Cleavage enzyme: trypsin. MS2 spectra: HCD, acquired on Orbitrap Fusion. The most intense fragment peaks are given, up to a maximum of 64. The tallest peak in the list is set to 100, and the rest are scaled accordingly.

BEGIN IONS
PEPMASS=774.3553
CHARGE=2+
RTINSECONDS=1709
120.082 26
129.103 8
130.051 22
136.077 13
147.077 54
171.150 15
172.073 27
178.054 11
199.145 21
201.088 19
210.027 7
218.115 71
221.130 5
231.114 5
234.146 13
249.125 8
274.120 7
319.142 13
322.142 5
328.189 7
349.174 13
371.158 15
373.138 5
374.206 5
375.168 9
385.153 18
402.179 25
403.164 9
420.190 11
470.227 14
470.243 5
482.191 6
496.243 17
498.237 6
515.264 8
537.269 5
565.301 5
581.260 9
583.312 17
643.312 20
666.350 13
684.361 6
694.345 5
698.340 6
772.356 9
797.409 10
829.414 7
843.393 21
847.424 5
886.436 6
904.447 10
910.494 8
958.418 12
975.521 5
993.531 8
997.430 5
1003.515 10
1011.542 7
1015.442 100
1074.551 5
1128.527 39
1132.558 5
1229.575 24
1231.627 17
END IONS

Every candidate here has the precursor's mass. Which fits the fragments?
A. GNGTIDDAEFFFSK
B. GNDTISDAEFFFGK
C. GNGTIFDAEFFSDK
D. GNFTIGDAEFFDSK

D

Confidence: confident
Fragment ions: 234.146 is y2, 349.174 is y3, 496.243 is y4, 643.312 is y5, 772.356 is y6, 843.393 is y7, 958.418 is y8, 1015.442 is y9, 1128.527 is y10, 1229.575 is y11, 172.073 is b2, 319.142 is b3, 420.190 is b4, 129.103 is y1-18, 997.430 is y9-18, 402.179 is b4-18, 403.164 is b4-17, 515.264 is b5-18, 201.088 is internal-AE, 221.130 is internal-FT-28, 231.114 is internal-FT-18, 249.125 is internal-FT, 373.138 is internal-GDAE, 120.082 is imm. F